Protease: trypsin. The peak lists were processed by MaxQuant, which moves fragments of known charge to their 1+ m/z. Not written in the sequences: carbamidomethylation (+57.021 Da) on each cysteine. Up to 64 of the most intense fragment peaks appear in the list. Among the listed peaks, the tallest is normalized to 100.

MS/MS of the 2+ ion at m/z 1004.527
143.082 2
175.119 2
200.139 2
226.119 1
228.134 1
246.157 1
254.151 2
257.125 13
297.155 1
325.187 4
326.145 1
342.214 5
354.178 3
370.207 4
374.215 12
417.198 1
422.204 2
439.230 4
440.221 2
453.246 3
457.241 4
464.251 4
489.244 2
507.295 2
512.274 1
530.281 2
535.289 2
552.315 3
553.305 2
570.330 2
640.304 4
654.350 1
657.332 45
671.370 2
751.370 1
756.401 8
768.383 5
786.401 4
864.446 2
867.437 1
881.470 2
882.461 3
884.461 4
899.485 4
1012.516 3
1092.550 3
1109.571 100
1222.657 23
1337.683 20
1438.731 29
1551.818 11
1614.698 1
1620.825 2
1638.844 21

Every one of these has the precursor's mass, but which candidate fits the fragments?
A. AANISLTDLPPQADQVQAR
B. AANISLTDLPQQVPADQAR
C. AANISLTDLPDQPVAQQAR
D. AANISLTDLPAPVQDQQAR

Answer: B (AANISLTDLPQQVPADQAR). Matched ions (b and y): 18 for A, 22 for B, 18 for C and 18 for D.

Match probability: 0.99
Fragment ions: y1 175.119, y2 246.157, y3 374.215, y4 489.244, y6 657.332, y7 756.401, y8 884.461, y9 1012.516, y10 1109.571, y11 1222.657, y12 1337.683, y13 1438.731, y14 1551.818, y15 1638.844, b2 143.082, b3 257.125, b4 370.207, b5 457.241, b6 570.330, b7 671.370, b8 786.401, b9 899.485, y6-NH3 640.304, y8-NH3 867.437, y10-NH3 1092.550, y15-H2O 1620.825, b5-H2O 439.230, b6-H2O 552.315, b6-NH3 553.305, b7-NH3 654.350, b8-H2O 768.383, b9-H2O 881.470, b9-NH3 882.461, a4 342.214, int(NI-CO) 200.139, int(PQ) 226.119, int(NI) 228.134, int(QVP) 325.187, int(PQQ) 354.178, int(SLTD) 417.198, int(PQQV) 453.246